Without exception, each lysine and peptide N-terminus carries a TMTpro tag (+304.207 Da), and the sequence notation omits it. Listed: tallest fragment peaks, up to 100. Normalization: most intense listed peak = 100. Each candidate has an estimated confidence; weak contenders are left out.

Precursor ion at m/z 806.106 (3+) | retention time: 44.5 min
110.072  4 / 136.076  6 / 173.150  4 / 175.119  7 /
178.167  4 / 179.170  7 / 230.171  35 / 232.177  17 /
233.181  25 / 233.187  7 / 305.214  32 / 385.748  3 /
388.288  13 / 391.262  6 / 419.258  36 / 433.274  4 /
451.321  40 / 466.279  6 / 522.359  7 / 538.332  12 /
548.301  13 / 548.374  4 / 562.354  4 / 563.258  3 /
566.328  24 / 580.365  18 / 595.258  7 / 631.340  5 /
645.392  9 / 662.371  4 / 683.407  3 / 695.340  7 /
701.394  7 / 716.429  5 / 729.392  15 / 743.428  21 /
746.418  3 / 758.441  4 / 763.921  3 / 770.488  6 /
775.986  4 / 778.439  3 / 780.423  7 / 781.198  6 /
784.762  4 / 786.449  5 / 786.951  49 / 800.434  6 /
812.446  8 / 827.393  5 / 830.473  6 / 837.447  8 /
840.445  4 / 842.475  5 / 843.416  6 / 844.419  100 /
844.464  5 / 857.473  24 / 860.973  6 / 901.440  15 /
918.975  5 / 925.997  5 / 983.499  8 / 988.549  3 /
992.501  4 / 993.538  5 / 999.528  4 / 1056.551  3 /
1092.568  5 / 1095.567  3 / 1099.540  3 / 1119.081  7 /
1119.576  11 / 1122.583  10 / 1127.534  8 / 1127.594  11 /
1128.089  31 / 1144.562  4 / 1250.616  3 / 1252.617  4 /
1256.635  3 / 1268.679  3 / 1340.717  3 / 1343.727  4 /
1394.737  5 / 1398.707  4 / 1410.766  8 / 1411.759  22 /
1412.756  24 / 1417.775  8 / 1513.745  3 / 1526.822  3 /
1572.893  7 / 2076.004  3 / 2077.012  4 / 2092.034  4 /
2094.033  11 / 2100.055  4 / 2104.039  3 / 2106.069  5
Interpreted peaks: 136.076 imm(Y), 305.214 tag ion, 391.262 a1+, 419.258 b1+, 451.321 y1+, 538.332 a2+, 562.354 y2-H2O+, 566.328 b2+, 580.365 y2+, 645.392 y5++, 701.394 a3+, 716.429 int(GPEK), 729.392 b3+, 743.428 y3+, 758.441 y7++, 778.439 y8-NH3++, 780.423 b8++, 786.951 y8++, 800.434 precursor-NH3+++, 827.393 b4-NH3+, 837.447 b9++, 840.445 y4-NH3+, 844.419 b4+, 844.464 y9++, 857.473 y4+, 901.440 b5+, 918.975 b10++, 925.997 y10++, 983.499 b11++, 999.528 y11++, 1099.540 a7+, 1127.534 b7+, 1572.893 y8+
Call: NFYDGPEKNYEK (very strong, 99%)
Elemental formula: C92[13C]21H169N19[15N]6O32
Intensity explained: 51%
Cleavages seen: 10 of 11
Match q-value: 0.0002
From protein: NADH dehydrogenase [ubiquinone] 1 beta subcomplex subunit 5, mitochondrial (Ndufb5, Q9CQH3)
Taxon: Mus musculus
Observed mass: 2415.296 Da
Residues whose order the peaks leave open: P6-E7

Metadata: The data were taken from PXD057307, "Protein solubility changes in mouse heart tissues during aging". This one is from Mus musculus. Tissue fractions run on short SDS gels, in-gel trypsin digestion, 18-plex TMT labeling, pooled, basic pH reverse phase fractionation, nano C18 90 min gradient, Q Exactive HF data-dependent acquisition with HCD. Recorded for this sample: material: heart tissue; fraction: 40. Digested with trypsin. For these measurements the instrument was Q Exactive HF and fragmentation was done by HCD.